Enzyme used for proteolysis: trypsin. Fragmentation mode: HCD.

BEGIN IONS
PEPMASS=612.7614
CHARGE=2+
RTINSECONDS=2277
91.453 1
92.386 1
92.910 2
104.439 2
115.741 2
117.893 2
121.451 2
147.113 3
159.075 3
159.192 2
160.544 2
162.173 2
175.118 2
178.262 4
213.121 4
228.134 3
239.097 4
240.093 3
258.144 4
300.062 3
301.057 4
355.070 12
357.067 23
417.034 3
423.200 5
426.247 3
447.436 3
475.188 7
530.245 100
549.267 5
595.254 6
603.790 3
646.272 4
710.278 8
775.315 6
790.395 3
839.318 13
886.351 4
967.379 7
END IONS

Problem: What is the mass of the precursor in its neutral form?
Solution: 1223.508 Da, where the mass equals 2 times (m/z − 1.00728).

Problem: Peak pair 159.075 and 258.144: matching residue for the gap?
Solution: Here the gap is 99.069, a match for valine (V) with its residue mass of 99.068.

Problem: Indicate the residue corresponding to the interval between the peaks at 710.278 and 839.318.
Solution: The observed gap, 129.040, agrees with the residue mass of glutamate (E), 129.043.

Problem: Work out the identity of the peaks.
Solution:
175.118	y1
423.200	y3
595.254	y5
710.278	y6
839.318	y7
967.379	y8
159.075	b2
258.144	b3
775.315	y7-CH4SO
475.188	y8-H2O 2+
886.351	b9-NH3

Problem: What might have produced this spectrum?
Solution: SAVQEN(+0.98)GDTM(+15.99)R
Confidence: confident, 99%